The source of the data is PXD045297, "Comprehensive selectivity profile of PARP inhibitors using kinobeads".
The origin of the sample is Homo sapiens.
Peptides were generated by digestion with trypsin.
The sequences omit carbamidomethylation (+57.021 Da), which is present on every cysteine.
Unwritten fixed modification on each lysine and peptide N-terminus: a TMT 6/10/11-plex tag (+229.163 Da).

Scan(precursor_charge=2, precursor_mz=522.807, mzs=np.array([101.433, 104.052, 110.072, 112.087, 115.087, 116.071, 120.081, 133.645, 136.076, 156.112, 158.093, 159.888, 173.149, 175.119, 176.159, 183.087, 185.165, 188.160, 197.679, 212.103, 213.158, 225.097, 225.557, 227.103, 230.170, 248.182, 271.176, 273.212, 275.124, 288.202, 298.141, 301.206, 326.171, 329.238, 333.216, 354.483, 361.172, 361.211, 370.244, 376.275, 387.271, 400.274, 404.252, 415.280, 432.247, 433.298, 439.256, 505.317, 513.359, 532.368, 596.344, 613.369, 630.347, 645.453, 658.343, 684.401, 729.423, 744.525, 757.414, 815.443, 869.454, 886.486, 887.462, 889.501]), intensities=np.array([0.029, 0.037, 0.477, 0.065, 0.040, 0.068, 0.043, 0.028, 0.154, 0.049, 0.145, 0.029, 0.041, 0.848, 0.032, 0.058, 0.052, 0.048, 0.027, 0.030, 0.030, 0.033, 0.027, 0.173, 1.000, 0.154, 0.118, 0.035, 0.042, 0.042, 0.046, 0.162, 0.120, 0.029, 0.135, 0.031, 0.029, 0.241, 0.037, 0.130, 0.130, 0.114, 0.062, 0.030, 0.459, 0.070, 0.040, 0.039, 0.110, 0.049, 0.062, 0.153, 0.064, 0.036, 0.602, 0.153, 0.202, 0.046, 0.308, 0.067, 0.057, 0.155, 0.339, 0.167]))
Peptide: MAPEVIR
Posterior probability: 0.45
Alternative assignments: MAPEVLR, probability 0.45
Precursor neutral mass: 1043.599 Da
Assignments (best match):
m/z 104.052: imm M
m/z 112.087: imm R-NH3
m/z 158.093: y1-NH3
m/z 175.119: y1
m/z 185.165: int(VI-CO)
m/z 213.158: int(VI)
m/z 227.103: int(PE)
m/z 230.170: cleaved tag
m/z 271.176: y2-NH3
m/z 288.202: y2
m/z 298.141: int(APE)
m/z 326.171: int(PEV)
m/z 333.216: a1
m/z 361.211: b1
m/z 370.244: y3-NH3
m/z 387.271: y3
m/z 404.252: a2
m/z 432.247: b2
m/z 439.256: int(PEVI)
m/z 596.344: y5-NH3
m/z 613.369: y5
m/z 630.347: a4
m/z 658.343: b4
m/z 684.401: y6
m/z 757.414: b5